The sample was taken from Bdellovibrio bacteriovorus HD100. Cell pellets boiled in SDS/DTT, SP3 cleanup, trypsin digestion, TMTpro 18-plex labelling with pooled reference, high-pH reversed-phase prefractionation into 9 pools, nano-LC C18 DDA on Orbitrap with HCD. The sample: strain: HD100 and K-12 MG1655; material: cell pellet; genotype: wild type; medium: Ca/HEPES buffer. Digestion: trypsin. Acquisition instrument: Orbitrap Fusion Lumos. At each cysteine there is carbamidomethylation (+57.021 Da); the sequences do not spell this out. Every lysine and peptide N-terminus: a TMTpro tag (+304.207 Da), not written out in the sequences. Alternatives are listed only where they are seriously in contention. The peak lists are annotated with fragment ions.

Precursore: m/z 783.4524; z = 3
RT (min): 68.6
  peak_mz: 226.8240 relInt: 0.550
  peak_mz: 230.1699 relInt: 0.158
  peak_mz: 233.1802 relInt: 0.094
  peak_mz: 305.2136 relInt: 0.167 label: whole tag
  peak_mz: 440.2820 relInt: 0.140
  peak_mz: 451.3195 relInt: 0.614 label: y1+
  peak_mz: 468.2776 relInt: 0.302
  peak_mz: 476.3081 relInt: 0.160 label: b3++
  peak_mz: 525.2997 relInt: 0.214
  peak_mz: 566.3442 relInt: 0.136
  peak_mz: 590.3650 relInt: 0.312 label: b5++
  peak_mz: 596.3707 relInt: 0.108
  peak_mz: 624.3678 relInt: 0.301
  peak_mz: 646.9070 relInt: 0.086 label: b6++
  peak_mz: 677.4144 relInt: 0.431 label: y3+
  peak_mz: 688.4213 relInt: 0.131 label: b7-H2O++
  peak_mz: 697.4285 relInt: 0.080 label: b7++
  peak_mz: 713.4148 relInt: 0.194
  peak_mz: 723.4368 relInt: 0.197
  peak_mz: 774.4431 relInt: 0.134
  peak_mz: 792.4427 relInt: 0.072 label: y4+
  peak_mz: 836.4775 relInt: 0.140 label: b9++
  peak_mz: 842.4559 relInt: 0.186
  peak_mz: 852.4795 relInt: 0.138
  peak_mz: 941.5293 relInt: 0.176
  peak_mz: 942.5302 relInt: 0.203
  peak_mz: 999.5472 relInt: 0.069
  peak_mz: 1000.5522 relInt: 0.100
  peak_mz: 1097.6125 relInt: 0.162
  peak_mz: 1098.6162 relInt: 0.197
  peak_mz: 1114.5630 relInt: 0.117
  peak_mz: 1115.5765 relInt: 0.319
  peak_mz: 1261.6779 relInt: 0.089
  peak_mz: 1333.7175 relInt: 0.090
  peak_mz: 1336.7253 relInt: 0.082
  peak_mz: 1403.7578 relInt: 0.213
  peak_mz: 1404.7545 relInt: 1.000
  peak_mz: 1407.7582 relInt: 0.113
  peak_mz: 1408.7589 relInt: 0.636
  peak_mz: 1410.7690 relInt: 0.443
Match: KVDIDITYDPEK (99%)
Modified residues: only the fixed ones
Calculated monoisotopic mass: 2347.3457 Da
Error: -4.4 ppm
Share of listed intensity explained: 24%
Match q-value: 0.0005
Precursor neutral mass: 2347.335 Da
Order not fixed by the main ion series: K1-D3, I4-D5, P10-E11